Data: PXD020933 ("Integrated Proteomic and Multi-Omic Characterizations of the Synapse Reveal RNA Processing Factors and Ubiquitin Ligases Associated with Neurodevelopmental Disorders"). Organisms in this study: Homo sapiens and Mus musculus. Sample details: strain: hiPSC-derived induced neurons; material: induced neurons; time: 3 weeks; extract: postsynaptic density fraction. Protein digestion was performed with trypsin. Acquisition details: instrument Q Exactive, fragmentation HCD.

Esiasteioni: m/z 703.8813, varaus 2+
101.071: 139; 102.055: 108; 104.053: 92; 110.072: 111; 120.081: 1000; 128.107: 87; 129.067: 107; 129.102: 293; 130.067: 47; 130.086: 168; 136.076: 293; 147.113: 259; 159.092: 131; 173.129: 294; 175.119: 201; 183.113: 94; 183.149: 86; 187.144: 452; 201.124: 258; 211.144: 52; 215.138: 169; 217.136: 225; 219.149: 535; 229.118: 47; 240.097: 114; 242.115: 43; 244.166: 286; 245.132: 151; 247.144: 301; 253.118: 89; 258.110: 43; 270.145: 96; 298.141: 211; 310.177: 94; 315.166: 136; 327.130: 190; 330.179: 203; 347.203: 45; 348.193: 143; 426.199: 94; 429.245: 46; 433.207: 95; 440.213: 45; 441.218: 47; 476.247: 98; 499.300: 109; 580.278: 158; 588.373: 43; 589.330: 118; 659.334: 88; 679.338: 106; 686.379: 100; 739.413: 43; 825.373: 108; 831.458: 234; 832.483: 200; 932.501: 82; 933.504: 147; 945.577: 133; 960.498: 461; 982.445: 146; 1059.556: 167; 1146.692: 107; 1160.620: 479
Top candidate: FVTVEELLETAR
P(correct): 99%
Next best: none
Modifications: none | Elemental formula: C63H103N15O21 | Intensity explained: 38% | Bonds covered: 8 of 11 | Protein: T-complex protein 11-like protein 1 (TCP11L1, Q9NUJ3) | Position in protein: 60-71 | Residues the ladder does not order: F1-V2, E6-L7, T10-A11
Peak assignments:
101.071: 139 <unknown>; 102.055: 108 <immonium E>; 104.053: 92 <unknown>; 110.072: 111 <unknown>; 120.081: 1000 <immonium F>; 128.107: 87 <unknown>; 129.067: 107 <unknown>; 129.102: 293 <unknown>; 130.067: 47 <unknown>; 130.086: 168 <unknown>; 136.076: 293 <unknown>; 147.113: 259 <unknown>; 159.092: 131 <unknown>; 173.129: 294 <unknown>; 175.119: 201 <y1>; 183.113: 94 <unknown>; 183.149: 86 <unknown>; 187.144: 452 <unknown>; 201.124: 258 <unknown>; 211.144: 52 <unknown>; 215.138: 169 <unknown>; 217.136: 225 <unknown>; 219.149: 535 <a2>; 229.118: 47 <unknown>; 240.097: 114 <unknown>; 242.115: 43 <unknown>; 244.166: 286 <unknown>; 245.132: 151 <unknown>; 247.144: 301 <b2>; 253.118: 89 <unknown>; 258.110: 43 <unknown>; 270.145: 96 <unknown>; 298.141: 211 <unknown>; 310.177: 94 <unknown>; 315.166: 136 <unknown>; 327.130: 190 <unknown>; 330.179: 203 <b3-H2O>; 347.203: 45 <y3>; 348.193: 143 <b3>; 426.199: 94 <unknown>; 429.245: 46 <b4-H2O>; 433.207: 95 <unknown>; 440.213: 45 <unknown>; 441.218: 47 <unknown>; 476.247: 98 <y4>; 499.300: 109 <unknown>; 580.278: 158 <unknown>; 588.373: 43 <unknown>; 589.330: 118 <y5>; 659.334: 88 <unknown>; 679.338: 106 <unknown>; 686.379: 100 <unknown>; 739.413: 43 <unknown>; 825.373: 108 <unknown>; 831.458: 234 <y7>; 832.483: 200 <unknown>; 932.501: 82 <unknown>; 933.504: 147 <unknown>; 945.577: 133 <unknown>; 960.498: 461 <y8>; 982.445: 146 <unknown>; 1059.556: 167 <y9>; 1146.692: 107 <unknown>; 1160.620: 479 <y10>